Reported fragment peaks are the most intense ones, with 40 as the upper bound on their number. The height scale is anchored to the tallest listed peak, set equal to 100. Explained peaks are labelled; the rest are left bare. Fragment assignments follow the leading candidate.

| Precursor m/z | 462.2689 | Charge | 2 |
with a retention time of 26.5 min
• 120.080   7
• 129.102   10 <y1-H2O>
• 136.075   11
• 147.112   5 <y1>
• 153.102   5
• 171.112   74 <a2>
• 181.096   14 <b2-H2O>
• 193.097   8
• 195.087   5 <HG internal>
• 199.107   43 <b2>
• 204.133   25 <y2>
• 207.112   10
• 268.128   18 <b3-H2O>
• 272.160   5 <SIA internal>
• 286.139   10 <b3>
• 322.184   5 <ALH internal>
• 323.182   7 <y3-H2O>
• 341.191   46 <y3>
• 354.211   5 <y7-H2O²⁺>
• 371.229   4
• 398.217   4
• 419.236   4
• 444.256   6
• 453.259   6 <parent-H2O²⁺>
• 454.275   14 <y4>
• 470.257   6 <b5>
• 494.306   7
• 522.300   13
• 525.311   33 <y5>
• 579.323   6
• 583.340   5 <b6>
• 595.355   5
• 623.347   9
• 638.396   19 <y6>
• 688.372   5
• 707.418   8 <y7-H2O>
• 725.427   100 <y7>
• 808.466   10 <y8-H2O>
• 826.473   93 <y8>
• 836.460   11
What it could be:
  PTSIALHGK, firm, 99%
PTMs: none; Molecular formula: C41H70N12O12; Theoretical neutral mass: 922.5236 Da; Mass error: -0.4 ppm; Matched intensity: 83%; Backbone bonds with an ion: 8 of 8; Measured neutral mass: 922.523 Da; Residues whose order the peaks leave open: none

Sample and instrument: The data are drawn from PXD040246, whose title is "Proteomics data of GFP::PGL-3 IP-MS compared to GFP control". Sample: Caenorhabditis elegans. The enzyme used for digestion was trypsin. The peptide ions were fragmented by HCD; the mass spectrometer was Orbitrap Exploris 480.